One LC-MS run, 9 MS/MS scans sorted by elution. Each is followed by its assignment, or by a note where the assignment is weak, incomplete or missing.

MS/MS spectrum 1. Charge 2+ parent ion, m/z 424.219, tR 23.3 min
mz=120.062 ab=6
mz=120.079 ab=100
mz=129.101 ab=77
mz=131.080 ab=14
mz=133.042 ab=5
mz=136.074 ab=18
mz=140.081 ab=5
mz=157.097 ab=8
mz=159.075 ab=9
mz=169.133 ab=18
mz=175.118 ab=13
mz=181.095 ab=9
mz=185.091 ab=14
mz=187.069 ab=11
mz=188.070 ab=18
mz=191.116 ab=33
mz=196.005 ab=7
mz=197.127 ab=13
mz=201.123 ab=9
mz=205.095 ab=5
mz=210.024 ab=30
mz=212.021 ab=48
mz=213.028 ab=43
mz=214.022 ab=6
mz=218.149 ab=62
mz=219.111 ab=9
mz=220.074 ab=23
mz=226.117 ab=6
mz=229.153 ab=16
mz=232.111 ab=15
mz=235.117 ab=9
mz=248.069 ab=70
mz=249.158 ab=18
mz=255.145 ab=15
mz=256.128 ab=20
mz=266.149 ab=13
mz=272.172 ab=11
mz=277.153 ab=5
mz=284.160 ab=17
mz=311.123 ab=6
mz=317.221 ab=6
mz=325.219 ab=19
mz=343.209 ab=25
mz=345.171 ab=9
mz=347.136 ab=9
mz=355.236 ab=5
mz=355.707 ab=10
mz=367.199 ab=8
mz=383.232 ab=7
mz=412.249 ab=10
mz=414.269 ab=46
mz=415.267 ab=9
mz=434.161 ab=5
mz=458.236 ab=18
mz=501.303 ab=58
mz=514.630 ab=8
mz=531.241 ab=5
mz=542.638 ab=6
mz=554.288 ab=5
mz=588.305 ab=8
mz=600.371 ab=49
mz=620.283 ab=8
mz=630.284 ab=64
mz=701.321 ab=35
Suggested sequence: SC(+57.02)VSPVKA
Estimated confidence: strong
Chemical formula: C35H62N10O12S | Cleavages seen: 5 of 7 | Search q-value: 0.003 | Protein match: Antileukoproteinase (SLPI, P03973)
Annotation:
ion	m/z
y(2)	218.15
y(3)	317.22
y(4)	414.27
y(5)	501.30
y(6)	600.37
b(2)	248.07
b(3)	347.14
b(6)	630.28
y(2)-17	201.12
a(2)	220.07
int. VSP-18	266.15
int. VSP	284.16
immonium C(cam)	133.04

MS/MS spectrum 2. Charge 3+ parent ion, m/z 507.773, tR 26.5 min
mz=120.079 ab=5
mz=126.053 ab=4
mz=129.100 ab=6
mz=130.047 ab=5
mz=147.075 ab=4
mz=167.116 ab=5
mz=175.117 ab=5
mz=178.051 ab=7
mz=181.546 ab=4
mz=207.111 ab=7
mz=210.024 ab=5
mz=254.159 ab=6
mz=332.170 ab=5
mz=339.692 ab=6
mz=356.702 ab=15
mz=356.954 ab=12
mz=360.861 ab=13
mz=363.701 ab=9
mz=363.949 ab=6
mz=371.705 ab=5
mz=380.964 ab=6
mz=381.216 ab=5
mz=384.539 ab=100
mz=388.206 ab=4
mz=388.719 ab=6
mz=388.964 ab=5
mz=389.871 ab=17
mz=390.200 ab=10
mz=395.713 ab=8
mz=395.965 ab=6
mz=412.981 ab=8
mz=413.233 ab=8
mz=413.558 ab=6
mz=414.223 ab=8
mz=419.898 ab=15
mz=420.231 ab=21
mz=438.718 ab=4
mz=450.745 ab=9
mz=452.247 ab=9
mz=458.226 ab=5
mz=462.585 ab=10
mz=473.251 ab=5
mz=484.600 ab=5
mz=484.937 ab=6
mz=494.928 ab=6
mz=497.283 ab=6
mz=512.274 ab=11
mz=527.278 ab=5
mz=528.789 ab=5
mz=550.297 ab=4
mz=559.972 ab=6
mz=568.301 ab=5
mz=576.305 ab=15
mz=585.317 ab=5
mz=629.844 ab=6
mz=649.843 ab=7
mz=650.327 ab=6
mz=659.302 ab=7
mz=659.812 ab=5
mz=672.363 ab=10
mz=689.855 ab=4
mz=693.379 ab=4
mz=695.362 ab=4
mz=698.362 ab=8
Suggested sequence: no confident match

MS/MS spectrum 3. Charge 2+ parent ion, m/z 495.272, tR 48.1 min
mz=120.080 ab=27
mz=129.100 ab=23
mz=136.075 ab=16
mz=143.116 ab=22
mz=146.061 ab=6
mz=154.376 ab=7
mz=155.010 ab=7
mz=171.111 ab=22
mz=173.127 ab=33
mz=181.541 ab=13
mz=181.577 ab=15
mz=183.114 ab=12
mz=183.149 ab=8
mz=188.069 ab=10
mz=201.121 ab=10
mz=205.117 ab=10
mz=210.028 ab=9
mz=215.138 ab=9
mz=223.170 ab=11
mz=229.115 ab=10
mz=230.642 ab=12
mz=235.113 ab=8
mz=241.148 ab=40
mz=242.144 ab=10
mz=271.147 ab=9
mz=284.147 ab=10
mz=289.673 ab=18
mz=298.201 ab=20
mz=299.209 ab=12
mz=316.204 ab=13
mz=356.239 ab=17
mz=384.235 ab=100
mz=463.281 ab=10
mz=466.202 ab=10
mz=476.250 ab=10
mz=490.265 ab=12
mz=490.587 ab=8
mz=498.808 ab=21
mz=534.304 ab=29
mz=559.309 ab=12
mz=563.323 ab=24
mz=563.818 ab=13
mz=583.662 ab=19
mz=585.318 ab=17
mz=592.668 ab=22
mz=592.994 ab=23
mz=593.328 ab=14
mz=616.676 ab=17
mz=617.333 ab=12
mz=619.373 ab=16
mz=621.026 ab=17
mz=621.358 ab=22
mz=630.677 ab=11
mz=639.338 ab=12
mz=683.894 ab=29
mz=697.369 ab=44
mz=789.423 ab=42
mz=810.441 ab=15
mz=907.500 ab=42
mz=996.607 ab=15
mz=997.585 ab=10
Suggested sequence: none found

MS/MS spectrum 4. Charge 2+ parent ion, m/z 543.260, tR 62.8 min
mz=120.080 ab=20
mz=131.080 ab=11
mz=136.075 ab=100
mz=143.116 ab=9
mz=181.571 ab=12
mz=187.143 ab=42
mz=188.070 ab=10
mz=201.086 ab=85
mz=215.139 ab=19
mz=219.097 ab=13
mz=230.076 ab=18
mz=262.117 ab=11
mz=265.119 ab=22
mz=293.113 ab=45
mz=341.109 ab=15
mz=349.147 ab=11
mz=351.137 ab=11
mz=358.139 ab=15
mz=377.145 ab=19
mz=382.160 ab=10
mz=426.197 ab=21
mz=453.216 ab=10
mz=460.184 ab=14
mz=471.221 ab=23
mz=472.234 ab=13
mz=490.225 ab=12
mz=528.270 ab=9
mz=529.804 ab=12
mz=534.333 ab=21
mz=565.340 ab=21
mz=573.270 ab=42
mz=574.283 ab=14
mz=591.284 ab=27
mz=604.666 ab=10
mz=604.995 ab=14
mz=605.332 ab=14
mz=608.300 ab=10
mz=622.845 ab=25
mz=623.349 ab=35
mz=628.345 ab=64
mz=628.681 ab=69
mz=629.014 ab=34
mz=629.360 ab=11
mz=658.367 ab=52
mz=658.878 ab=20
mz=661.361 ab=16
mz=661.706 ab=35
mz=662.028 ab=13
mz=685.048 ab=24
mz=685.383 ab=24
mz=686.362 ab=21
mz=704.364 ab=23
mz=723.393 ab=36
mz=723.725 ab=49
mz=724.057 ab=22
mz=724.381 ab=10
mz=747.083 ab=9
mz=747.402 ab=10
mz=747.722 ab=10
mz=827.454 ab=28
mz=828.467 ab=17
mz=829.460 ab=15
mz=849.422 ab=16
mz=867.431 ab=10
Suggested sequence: TLDGGFIYEA
Estimated confidence: moderate
Annotation:
ion	m/z
y(2)	219.10
y(3)	382.16
b(2)	215.14
b(6)	591.28
b(7)	704.36
b(8)	867.43
y(2)-18	201.09
b(5)-18	426.20
b(6)-18	573.27
b(7)-18	686.36
b(8)-18	849.42
a(2)	187.14
int. DGG	230.08
int. GGF	262.12
int. DGGF	377.15
immonium F	120.08
immonium Y	136.08

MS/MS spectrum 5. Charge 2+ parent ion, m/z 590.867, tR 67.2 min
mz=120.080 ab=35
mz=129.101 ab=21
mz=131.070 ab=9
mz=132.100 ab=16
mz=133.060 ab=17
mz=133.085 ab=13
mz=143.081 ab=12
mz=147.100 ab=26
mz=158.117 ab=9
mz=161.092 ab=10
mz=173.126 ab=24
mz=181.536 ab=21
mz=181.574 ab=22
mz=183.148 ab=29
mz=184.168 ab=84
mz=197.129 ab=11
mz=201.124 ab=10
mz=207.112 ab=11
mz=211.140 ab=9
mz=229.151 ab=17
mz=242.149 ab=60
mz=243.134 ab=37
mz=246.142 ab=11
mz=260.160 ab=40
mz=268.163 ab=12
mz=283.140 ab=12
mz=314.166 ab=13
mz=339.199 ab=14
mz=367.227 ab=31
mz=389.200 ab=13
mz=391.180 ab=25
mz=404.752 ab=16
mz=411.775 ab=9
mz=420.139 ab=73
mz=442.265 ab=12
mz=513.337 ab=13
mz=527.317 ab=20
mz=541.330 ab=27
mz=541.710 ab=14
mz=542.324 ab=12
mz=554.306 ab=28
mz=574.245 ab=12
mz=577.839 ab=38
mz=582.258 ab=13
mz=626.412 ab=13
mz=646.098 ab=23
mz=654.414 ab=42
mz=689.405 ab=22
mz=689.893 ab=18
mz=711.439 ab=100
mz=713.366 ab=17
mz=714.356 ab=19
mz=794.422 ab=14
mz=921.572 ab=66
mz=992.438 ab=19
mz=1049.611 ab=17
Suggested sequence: KVDVVLGPIQL
Estimated confidence: very strong
Chemical formula: C55H97N13O15 | Cleavages seen: 7 of 10 | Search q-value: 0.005 | Protein match: Scavenger receptor cysteine-rich domain-containing protein DMBT1 (DMBT1, Q9UGM3)
Annotation:
ion	m/z
y(1)	132.10
y(2)	260.16
y(5)	527.32
b(4)	442.27
b(5)	541.33
b(6)	654.41
b(7)	711.44
b(8)^2+	404.75
b(9)	921.57
y(2)-18	242.15
y(2)-17	243.13
a(5)	513.34
int. LGP	268.16
int. PIQ	339.20

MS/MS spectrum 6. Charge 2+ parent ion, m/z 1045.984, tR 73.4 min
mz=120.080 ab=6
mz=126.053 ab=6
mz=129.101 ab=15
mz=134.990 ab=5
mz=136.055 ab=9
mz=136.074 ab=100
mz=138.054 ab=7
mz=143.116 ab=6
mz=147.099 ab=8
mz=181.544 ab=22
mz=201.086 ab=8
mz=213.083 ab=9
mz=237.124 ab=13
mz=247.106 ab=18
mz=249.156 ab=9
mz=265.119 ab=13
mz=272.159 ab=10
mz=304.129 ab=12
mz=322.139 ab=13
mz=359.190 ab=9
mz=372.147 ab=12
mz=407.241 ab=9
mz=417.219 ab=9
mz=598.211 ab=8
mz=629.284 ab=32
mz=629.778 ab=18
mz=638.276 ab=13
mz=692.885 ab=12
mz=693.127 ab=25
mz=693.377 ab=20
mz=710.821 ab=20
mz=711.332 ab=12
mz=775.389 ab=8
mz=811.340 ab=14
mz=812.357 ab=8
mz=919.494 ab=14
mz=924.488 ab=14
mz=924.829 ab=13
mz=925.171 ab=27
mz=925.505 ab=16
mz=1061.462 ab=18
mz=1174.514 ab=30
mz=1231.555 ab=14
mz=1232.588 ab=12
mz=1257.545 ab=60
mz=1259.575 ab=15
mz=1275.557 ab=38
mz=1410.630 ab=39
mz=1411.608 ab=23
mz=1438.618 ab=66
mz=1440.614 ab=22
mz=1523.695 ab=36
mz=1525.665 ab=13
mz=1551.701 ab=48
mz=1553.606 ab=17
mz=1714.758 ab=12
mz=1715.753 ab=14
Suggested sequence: (-17.03)-QENQDGRYSLTYIYTGLS
Estimated confidence: strong
Chemical formula: C92H135N23O33 | Cleavages seen: 7 of 17 | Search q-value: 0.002 | Protein match: Zinc-alpha-2-glycoprotein (AZGP1, P25311)
Annotation:
ion	m/z
b(5)	598.21
b(7)	811.34
b(10)	1174.51
b(11)	1275.56
b(11)^2+	638.28
b(12)	1438.62
b(13)	1551.70
b(14)	1714.76
y(4)-18	359.19
b(11)-18	1257.55
b(11)-18^2+	629.28
b(11)-17^2+	629.78
b(12)-18^2+	710.82
a(2)	213.08
a(12)	1410.63
int. TY-28	237.12
int. TY-18	247.11
int. TY	265.12
int. TGL	272.16
int. YTG-18	304.13
int. YTG	322.14
int. ENQ	372.15
immonium Y	136.07
b(14) 13C	1715.75

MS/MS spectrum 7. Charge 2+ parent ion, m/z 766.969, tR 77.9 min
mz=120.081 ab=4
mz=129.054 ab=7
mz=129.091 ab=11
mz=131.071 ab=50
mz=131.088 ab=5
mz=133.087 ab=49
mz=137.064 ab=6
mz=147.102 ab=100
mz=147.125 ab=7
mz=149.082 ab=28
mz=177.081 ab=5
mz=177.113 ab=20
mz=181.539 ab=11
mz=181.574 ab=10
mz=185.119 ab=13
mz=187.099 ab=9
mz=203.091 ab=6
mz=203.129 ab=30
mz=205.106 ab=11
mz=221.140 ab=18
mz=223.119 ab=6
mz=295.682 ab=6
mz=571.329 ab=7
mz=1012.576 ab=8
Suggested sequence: unknown

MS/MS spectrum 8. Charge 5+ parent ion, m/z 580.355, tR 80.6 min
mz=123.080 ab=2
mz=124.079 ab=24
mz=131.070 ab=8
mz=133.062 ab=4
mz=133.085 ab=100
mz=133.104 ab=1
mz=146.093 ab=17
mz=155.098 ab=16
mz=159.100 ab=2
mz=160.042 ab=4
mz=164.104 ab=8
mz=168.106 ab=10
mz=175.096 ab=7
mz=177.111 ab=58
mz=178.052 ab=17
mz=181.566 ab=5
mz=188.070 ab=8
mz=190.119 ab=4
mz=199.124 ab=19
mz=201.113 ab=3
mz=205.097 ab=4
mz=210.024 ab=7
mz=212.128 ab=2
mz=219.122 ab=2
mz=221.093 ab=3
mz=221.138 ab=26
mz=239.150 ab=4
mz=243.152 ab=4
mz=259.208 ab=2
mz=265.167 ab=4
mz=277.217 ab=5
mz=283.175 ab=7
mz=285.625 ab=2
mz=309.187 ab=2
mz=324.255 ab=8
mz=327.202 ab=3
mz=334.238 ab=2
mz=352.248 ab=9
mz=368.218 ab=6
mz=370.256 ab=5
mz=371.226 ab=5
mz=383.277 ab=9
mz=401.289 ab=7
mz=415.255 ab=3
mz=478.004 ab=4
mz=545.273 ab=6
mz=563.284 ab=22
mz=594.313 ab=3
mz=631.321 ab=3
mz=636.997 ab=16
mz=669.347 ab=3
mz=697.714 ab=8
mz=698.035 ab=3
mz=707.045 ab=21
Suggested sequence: no reliable match

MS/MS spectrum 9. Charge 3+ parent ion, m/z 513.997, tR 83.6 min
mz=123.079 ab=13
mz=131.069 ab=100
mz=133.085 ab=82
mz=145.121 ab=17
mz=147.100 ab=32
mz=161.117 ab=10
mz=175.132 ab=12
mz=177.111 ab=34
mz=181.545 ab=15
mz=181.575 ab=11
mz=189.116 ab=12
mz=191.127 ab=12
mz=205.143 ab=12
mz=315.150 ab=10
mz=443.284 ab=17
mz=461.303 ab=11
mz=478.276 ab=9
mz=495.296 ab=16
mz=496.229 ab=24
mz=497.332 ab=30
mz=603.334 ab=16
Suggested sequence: unidentified

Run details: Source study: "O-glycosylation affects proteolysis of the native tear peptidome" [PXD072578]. The specimen is from Homo sapiens. Recorded for this sample: material: tear fluid; extract: endogenous peptides (10 kDa filtrate). No protease step here; the peptides were measured undigested. Peptides were fragmented with HCD and the spectra were recorded on Orbitrap Eclipse.